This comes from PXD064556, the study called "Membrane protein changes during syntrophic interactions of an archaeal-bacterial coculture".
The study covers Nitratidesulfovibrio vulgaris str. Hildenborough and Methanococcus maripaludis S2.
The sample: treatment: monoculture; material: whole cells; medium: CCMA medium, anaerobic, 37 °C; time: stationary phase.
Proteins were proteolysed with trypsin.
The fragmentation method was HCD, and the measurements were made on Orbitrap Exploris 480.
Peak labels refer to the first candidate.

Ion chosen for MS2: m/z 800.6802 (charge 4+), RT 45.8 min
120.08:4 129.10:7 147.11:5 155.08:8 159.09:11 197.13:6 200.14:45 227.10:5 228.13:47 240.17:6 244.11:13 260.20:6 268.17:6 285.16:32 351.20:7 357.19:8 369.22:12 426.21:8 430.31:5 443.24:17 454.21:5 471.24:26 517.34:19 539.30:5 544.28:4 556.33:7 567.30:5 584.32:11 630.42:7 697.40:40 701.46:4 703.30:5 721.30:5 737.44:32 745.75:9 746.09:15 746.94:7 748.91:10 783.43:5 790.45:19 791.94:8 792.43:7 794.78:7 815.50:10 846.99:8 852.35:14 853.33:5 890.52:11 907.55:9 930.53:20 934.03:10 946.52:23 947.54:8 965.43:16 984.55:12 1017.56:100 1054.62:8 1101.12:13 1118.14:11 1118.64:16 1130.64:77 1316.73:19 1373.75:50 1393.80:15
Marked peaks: 147.11 (y1); 737.44 (y6); 369.22 (y6++); 907.55 (y8); 1054.62 (y9); 1393.80 (y12); 697.40 (y12++); 746.94 (y13++); 790.45 (y14++); 846.99 (y15++); 890.52 (y16++); 934.03 (y17++); 984.55 (y18++); 1118.14 (y21++); 745.75 (y21+++); 721.30 (b6); 852.35 (b7); 965.43 (b8); 129.10 (y1-H2O); 703.30 (b6-H2O); 544.28 (int(PEIFG)); 120.08 (imm. F); 746.09 (y21+++ isotope); 1118.64 (y21++ isotope)
What it could be:
* EGIEYEMIPGITSSISVPEIFGIPVTHRK, probability 0.99
Modifications: none
Elemental formula: C145H231N35O44S
Precursor error: +8.8 ppm
Measured neutral mass: 3198.692 Da